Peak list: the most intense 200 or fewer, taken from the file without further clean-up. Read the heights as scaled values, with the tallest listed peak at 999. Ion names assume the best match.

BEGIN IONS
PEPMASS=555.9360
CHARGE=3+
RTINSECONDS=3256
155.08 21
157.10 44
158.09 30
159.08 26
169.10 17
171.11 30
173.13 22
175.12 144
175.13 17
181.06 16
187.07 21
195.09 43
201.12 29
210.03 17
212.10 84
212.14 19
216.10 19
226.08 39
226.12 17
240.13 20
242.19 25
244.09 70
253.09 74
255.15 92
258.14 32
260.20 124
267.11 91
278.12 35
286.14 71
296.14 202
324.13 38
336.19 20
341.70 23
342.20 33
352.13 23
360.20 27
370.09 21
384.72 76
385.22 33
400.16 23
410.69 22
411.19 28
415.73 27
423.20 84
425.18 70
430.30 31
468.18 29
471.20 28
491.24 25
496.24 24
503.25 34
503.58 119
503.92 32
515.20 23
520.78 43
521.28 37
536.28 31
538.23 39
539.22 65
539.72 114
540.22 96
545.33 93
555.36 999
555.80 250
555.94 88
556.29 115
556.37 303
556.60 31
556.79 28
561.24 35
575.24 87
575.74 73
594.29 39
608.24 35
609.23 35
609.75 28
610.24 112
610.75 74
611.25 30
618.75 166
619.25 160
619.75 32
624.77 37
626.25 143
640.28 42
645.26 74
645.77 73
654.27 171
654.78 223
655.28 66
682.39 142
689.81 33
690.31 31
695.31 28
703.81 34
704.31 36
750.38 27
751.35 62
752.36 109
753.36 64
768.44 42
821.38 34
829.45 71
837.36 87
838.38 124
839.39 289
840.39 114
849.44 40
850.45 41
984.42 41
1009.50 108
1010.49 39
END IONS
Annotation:
mz,ion
260.20,y(2) +IK
430.30,y(4) +AV
545.33,y(5) +D
682.39,y(6) +H
341.70,y(6)++
829.45,y(7) +F
520.78,y(9)++ +PN
503.25,y(13)+++
159.08,b(2) +TG
296.14,b(3) +H
425.18,b(4) +E
539.22,b(5) +N
626.25,b(6) +S
837.36,b(8) +PN
984.42,b(9) +F
561.24,b(10)++ +H
618.75,b(11)++ +D
654.27,b(12)++ +A
703.81,b(13)++ +V
242.19,y(2)-H2O
278.12,b(3)-H2O
608.24,b(6)-H2O
609.23,b(6)-NH3
609.75,b(11)-H2O++
610.24,b(11)-NH3++
645.26,b(12)-H2O++
751.35,b(14)-H2O++
555.94,parent+++
286.14,int(DAV)
324.13,int(GHE)
400.16,int(FHD)
423.20,int(HDAV)
471.20,int(FHDA)
521.28,y(9)++ isotope
619.25,b(11)++ isotope
619.75,b(11)++ 2nd isotope
645.77,b(12)-H2O++ isotope
654.78,b(12)++ isotope
655.28,b(12)++ 2nd isotope
704.31,b(13)++ isotope
First choice: TGHENSPNFHDAVIK, 99%
Calculated monoisotopic mass: 1664.7907 Da | Precursor error: -2.7 ppm | Share of listed intensity explained: 37% | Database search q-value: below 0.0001 | From protein: Valine--tRNA ligase (valS, Q5LP30) | Species: Ruegeria pomeroyi | Precursor neutral mass: 1664.786 Da

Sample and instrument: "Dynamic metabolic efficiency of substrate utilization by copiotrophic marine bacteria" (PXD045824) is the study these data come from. The study's record names Alteromonas macleodii and Ruegeria pomeroyi DSS-3. The sample: strain: DSS-3; material: cells; medium: acetate. The protein sample was treated with trypsin for digestion. The instrument in this experiment was Orbitrap Fusion.